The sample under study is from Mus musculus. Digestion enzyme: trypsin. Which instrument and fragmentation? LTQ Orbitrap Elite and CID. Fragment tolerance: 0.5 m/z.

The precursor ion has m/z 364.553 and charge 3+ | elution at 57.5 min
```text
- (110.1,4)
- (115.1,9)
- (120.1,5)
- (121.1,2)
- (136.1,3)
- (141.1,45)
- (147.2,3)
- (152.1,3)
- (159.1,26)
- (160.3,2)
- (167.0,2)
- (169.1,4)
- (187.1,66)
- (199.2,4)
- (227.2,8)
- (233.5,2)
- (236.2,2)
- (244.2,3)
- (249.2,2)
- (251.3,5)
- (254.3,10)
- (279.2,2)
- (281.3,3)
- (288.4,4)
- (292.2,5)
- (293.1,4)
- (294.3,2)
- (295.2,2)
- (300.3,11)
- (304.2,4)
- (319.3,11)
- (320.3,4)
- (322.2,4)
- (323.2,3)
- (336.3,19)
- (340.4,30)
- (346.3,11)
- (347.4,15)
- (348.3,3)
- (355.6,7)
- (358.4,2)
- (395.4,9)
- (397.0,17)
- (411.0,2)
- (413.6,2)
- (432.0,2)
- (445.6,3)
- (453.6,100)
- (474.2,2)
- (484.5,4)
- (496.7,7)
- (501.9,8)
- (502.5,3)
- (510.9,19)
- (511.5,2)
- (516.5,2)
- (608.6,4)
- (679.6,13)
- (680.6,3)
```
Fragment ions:
y7 2+ 453.6
b2 187.1
y5 2+ 340.4
a2 159.1
y8 2+ 510.9
y6 2+ 397.0
y5 679.6
b3 300.3
b4-H2O 395.4
b5 484.5
y4 608.6
imm(Y) 136.1
y1 147.2
y5 isotope 680.6
y3 445.6
Candidate: ADLIAYLK(+57.02)K
Confidence in the match: good, 85%
Modified residues: carbamidomethylation on K8 | Formula: C51H86N12O14 | Calculated mass: 1090.6386 Da | Intensity explained: 56% | Bonds covered: 7 of 8 | Protein match: Cytochrome c, somatic (Cycs, P62897) | Organism: Mus musculus | Observed mass: 1090.637 Da | Order not shown by the fragments: L7-K8